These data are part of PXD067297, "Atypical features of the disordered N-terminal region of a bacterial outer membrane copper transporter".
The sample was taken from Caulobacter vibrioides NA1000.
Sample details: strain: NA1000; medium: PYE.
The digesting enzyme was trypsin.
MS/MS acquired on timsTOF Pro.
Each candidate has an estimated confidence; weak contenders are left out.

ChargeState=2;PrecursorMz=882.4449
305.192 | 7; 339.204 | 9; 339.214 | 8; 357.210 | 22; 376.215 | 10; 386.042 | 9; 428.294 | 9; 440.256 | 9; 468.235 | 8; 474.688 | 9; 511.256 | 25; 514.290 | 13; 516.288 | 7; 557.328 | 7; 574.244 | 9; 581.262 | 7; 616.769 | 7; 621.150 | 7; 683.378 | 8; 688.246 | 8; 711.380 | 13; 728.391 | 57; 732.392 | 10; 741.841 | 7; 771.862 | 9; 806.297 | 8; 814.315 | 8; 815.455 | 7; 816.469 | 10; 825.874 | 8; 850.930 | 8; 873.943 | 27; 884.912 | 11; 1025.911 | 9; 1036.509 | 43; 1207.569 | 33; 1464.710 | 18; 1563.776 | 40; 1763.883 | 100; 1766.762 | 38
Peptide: SIVGVTGNPGQTNYAASK
Posterior probability: 0.90
PTMs: none | Formula: C75H122N22O27 | Calculated monoisotopic mass: 1762.8850 Da | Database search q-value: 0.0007
Fragment matches: 339.204 [b4-H2O]; 357.210 [b4]; 376.215 [y4]; 557.328 [b6]; 728.391 [b8]; 873.943 [prec-NH3²⁺]; 1036.509 [y10]; 1207.569 [y12]; 1464.710 [y15]; 1563.776 [y16]; 1763.883 [prec]